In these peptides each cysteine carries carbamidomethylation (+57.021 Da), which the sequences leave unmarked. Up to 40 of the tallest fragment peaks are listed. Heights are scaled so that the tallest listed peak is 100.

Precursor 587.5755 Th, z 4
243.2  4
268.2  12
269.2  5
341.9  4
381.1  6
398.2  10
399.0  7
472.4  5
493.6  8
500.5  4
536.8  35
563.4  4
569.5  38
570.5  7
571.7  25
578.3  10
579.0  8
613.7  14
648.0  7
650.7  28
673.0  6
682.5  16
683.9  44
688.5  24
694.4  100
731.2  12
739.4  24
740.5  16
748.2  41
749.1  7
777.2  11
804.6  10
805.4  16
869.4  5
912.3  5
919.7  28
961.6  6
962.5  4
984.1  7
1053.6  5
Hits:
  (+26)-LQLETEIEALKEELLFM(ox)KK | 75%
Neutral mass: 2346.273 Da
Fragment annotation: 694.4 [y(17)+++], 683.9 [y(11)++], 748.2 [y(12)++], 569.5 [y(4)+], 536.8 [y(13)+++], 919.7 [y(15)++], 688.5 [y(17)-H2O+++ or y(17)-NH3+++], 682.5 [y(5)+], 613.7 [y(15)+++], 268.2 [b(2)+], 777.2 [b(13)++], 804.6 [y(13)++], 398.2 [y(6)++], 570.5 [y(4)+ iso1], 984.1 [y(16)++], 869.4 [y(14)++], 341.9 [y(5)++]

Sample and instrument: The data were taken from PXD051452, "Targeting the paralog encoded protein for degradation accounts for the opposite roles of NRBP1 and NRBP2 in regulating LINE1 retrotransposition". Material from Homo sapiens was analysed. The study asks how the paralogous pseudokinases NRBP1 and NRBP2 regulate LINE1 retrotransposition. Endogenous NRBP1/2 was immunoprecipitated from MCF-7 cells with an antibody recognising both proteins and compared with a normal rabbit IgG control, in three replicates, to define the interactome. Recorded for this sample: strain: MCF-7; material: cells; extract: immunoprecipitate, in-gel trypsin digest. The peptides result from digestion with trypsin. Expect fragment mass errors of up to 0.5 m/z.